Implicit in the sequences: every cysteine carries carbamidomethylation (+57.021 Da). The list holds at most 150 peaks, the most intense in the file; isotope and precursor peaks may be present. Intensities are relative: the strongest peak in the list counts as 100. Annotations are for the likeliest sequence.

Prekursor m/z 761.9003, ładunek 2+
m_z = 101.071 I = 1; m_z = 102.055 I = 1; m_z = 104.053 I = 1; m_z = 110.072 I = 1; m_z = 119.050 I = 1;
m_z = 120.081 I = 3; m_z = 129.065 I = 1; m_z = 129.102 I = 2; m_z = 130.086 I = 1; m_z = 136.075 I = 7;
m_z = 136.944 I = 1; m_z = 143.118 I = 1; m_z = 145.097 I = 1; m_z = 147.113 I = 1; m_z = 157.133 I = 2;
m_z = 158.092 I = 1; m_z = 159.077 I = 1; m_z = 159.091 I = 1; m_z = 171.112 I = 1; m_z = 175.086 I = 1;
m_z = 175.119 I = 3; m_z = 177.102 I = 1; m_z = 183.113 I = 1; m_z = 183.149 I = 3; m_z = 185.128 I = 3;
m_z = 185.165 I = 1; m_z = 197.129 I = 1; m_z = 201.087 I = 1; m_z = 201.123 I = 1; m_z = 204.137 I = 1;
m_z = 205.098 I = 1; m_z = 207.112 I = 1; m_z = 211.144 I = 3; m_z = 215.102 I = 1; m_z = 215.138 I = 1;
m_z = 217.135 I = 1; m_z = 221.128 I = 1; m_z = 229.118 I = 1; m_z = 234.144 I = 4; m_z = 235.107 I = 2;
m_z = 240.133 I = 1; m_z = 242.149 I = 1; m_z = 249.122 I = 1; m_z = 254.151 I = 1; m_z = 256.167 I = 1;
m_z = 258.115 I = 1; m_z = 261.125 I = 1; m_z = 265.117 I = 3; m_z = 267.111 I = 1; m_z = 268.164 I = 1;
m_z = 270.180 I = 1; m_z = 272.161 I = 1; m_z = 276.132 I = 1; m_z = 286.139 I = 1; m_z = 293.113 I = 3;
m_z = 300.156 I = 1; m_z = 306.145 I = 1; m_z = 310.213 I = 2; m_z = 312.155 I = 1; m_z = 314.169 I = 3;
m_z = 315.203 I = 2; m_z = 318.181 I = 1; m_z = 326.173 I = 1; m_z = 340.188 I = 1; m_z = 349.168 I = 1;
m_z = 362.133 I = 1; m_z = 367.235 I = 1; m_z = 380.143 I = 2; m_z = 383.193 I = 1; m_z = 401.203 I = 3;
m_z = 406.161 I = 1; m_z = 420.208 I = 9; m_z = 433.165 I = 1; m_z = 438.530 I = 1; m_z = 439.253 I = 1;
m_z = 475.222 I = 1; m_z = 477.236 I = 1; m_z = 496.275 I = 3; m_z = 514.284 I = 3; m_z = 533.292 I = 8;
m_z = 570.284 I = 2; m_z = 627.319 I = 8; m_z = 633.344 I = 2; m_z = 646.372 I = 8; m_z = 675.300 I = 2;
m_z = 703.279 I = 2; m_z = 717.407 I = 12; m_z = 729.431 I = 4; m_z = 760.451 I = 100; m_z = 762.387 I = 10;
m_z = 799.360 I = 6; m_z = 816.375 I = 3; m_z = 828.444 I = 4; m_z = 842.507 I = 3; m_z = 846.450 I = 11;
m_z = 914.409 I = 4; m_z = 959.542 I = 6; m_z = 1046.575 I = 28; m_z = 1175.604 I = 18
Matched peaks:
y10 1046.58
y11 1175.60
y7 717.41
y8 846.45
y4 420.21
y6 646.37
y5 533.29
imm. Y 136.08
y9 959.54
y8-H2O 828.44
y2 234.14
int SLEA 401.20
int YE-CO 265.12
int LEA 314.17
int YE 293.11
b2 185.13
int AY 235.11
a2 157.13
int YES 380.14
y1-H2O 129.10
y3 349.17
y1 147.11
int IAD 300.16
int SL 201.12
int AY-CO 207.11
b4 477.24
int YES-H2O 362.13
int EA 201.09
y1-NH3 130.09
int SL-H2O 183.11
imm. E 102.06
Best match: LAYESLEALIADSK
Confidence: 99%
Mods: none | Mass error: -4.3 ppm | Matched intensity: 42% | Cleavages seen: 12 of 13 | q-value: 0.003 | Precursor neutral mass: 1521.786 Da | Order not fixed by the main ion series: L1-A2

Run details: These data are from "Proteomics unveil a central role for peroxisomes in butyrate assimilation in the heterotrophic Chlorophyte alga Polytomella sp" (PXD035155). This one is from Polytomella sp. SAG 198.80. Digested with trypsin. Source instrument: Q Exactive HF.